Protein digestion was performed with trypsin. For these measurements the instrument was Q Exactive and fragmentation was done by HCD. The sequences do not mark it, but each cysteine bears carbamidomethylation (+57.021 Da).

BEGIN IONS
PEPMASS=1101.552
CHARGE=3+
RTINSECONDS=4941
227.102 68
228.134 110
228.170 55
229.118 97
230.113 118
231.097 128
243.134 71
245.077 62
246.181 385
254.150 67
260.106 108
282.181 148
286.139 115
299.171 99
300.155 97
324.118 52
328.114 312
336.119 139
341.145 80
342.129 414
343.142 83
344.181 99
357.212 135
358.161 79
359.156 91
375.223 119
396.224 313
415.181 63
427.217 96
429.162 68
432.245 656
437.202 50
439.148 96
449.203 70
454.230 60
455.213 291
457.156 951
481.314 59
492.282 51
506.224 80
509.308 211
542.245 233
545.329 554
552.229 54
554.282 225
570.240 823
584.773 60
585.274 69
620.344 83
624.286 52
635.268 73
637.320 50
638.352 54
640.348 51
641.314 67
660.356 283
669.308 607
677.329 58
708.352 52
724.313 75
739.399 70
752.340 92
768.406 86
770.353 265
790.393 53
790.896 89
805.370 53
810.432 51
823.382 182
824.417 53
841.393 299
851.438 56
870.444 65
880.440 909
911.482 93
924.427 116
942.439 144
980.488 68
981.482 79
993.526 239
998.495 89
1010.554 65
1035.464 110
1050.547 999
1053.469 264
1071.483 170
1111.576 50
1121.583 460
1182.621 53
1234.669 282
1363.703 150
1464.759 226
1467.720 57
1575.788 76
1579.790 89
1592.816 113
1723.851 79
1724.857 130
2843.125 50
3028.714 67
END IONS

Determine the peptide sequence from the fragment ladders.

The precursor ion (m/z 1101.552, charge 3+) has a neutral mass of 3301.634 Da.

y ions: C-terminus first, starting mass water plus a proton (19.018):
y2 246.181: +227.163 = possibly K + V (order not shown)
y3 375.223: +129.042 = E
y4 432.245: +57.022 = G
y5 545.329: +113.084 = L/I
y6 660.356: +115.027 = D
y8 880.440: +220.084 = possibly G + Y (order not shown)
y9 993.526: +113.086 = L/I
y10 1050.547: +57.021 = G
y11 1121.583: +71.036 = A
y12 1234.669: +113.086 = L/I
y13 1363.703: +129.034 = E
y14 1464.759: +101.056 = T
y15 1592.816: +128.057 = Q
y16 1723.851: +131.035 = M
Gap from the last y ion to MH+: 1578.79 = a gap (residues unknown)

b ions read from the N-terminal end; the starting point is a proton (1.007):
b? 328.114: +327.107 = a gap (residues unknown)
b? 457.156: +129.042 = E
b? 570.240: +113.084 = L/I
b? 669.308: +99.068 = V
b? 770.353: +101.045 = T
b? 841.393: +71.040 = A
b? 942.439: +101.046 = T
b? 1071.483: +129.044 = E
b? 1579.790: +508.307 = a gap (residues unknown)

Sequence with mass gaps: (327.107 Da)ELVTATE(508.307 Da)MQTELAGL(220.084 Da)DLGE(227.163 Da). L = Leu or Ile.

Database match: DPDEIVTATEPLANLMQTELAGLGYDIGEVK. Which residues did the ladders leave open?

327.107 = DPD (calculated 327.107)
508.307 = PLANL (calculated 508.301)
220.084 = GY (calculated 220.085)
227.163 = VK (calculated 227.163)
The whole peptide comes to 3301.628 Da, against 3301.634 measured.

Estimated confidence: very high
Peak identities:
  227.102 EP internal
  228.134 NL internal
  228.170 y2-H2O
  229.118 DI internal
  230.113 QT internal
  231.097 TE internal
  243.134 EI internal
  245.077 DE internal
  246.181 y2
  260.106 MQ internal
  282.181 PLA internal
  286.139 DIG internal
  299.171 LAN internal
  300.155 IGE internal
  324.118 PDE-H2O internal
  328.114 b3
  336.119 GYD internal
  341.145 QTE-H2O internal
  342.129 PDE internal
  344.181 TEL internal
  357.212 y3-H2O
  358.161 DEI internal
  359.156 QTE internal
  375.223 y3
  396.224 PLAN internal
  415.181 DIGE internal
  429.162 a4
  432.245 y4
  439.148 b4-H2O
  449.203 LGYD internal
  455.213 PDEI internal
  457.156 b4
  509.308 PLANL internal
  542.245 a5
  545.329 y5
  552.229 b5-H2O
  554.282 PDEIV internal
  570.240 b5
  640.348 PLANLM internal
  641.314 a6
  660.356 y6
  669.308 b6
  752.340 b7-H2O
  770.353 b7
  823.382 b8-H2O
  841.393 b8
  880.440 y8
  924.427 b9-H2O
  942.439 b9
  993.526 y9
  1050.547 y10
  1053.469 b10-H2O
  1071.483 b10
  1121.583 y11
  1234.669 y12
  1363.703 y13
  1464.759 y14
  1575.788 y15-NH3
  1579.790 b15
  1592.816 y15
  1723.851 y16
  1724.857 y16 13C